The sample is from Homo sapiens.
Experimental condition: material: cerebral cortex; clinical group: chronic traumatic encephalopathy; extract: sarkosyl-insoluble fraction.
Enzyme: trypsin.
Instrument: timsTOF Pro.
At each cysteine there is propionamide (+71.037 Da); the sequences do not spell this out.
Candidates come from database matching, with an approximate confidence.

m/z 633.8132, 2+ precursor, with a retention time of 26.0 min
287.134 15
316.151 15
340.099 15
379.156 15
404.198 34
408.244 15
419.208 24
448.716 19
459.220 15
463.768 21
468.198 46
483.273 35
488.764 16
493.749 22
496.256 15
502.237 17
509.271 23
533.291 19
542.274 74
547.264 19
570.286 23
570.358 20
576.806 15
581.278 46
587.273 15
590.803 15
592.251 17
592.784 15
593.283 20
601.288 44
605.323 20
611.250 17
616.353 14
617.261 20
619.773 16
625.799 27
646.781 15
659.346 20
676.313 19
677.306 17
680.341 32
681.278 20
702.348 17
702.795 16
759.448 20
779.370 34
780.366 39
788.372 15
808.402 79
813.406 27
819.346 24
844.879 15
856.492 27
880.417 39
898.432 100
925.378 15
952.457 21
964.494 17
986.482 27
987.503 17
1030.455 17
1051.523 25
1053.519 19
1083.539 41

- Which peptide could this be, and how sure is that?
  NTSGVQVICM(+15.99)K 99%

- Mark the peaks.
  808.40 y6, 468.20 y3, 581.28 y4, 404.20 y3-CH4SO, 680.34 y5, 1051.52 y9, 964.49 y8, 459.22 b5, 587.27 b6

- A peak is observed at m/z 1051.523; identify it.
  The peak at m/z 1051.523 is y9: the last 9 residues (SGVQVICMK), charge 1+.